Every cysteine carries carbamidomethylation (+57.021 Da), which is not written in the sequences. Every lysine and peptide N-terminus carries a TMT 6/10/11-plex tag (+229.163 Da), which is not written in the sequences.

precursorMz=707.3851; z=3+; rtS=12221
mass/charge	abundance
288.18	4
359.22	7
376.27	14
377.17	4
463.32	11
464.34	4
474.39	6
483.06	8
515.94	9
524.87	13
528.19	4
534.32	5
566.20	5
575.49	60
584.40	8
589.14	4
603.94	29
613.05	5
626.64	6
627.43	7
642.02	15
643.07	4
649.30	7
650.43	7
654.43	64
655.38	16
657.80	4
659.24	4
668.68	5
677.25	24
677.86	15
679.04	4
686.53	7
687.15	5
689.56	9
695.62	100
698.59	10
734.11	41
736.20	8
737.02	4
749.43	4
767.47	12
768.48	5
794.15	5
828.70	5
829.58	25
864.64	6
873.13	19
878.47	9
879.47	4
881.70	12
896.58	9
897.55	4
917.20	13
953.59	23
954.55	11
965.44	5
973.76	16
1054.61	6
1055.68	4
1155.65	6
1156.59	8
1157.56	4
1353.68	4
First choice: SDFGLESTTGEIPVVAIR
Confidence in the match: 99%
Not ruled out: none close
Elemental formula: C91[13C]4H155N22[15N]O31; Mass error: -1.4 ppm; Cleavages seen: 11 of 17; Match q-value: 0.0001; Source protein: Protein disulfide-isomerase A3 (Pdia3, P11598); Position in protein: 312-329; Neutral mass: 2119.133 Da; Termini: one end was not made by the enzyme
Peak labels: 288.18 is y2; 359.22 is y3; 575.49 is b9-H2O(2+); 584.40 is b9(2+); 603.94 is b10-H2O(2+); 654.43 is y6; 655.38 is y6 M+1; 677.25 is b11(2+); 686.53 is y13(2+); 734.11 is b12(2+); 749.43 is b5; 767.47 is y7; 768.48 is y7 M+1; 878.47 is b6; 879.47 is b6 M+1; 881.70 is b15(2+); 896.58 is y8; 897.55 is y8 M+1; 917.20 is b16(2+); 953.59 is y9; 954.55 is y9 M+1; 965.44 is b7; 973.76 is b17(2+); 1054.61 is y10; 1055.68 is y10 M+1; 1155.65 is y11; 1353.68 is b11

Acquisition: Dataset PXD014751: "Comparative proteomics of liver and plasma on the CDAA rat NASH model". Source organism: Rattus norvegicus. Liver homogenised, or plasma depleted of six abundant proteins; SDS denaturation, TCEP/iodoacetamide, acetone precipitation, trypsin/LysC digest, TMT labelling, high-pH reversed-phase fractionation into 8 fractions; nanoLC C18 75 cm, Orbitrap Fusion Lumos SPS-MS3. Conditions of this sample: strain: Han Wistar (RjHan:WI); time: 12 weeks on diet; diet: CDAA and CSAA animals mixed in one TMT plex. Peptides were generated by digestion with trypsin. The mass spectrometer used was Orbitrap Fusion Lumos, with CID as the fragmentation method. Fragment m/z values are accurate only to about 0.5.